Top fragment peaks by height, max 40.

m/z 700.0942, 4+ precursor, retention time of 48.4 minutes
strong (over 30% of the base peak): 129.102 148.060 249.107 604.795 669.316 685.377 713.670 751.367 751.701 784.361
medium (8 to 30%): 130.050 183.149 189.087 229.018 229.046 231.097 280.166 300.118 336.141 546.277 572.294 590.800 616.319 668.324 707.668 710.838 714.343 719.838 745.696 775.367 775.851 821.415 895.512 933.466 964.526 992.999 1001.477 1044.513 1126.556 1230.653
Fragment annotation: 130.050 = y1-H2O | 148.060 = y1 | 189.087 = internal-ST | 231.097 = y2-H2O | 249.107 = y2 | 336.141 = y3 | 546.277 = y5 | 572.294 = internal-PTVHH | 604.795 = b11++ | 616.319 = y17+++ | 669.316 = b12++ | 685.377 = internal-PTVHHL | 710.838 = b13-H2O++ | 713.670 = b19+++ | 719.838 = b13++ | 751.367 = b20+++ | 751.701 = b20+++ M+1 | 775.367 = b14-H2O++ | 775.851 = b14-NH3++ | 784.361 = b14++ | 821.415 = b22+++ | 933.466 = y8 | 1001.477 = b18++ | 1126.556 = b20++ | 1230.653 = y11
Matches:
1. KM(+15.99)ETKTESSGIETEPTVHHLPLSTE, probability 0.99
Formula: C118H193N31O45S
Calculated monoisotopic mass: 2796.3488 Da
Mass error: -0.4 ppm
Intensity explained: 71%
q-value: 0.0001
Neutral mass: 2796.348 Da

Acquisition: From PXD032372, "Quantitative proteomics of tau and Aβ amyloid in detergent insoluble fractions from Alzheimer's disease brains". The sample under study is from Homo sapiens. Conditions of this sample: material: frontal cortex; clinical group: Alzheimer's disease. Protease for the digest: Lys-N. Instrument = Orbitrap Eclipse; fragmentation = HCD.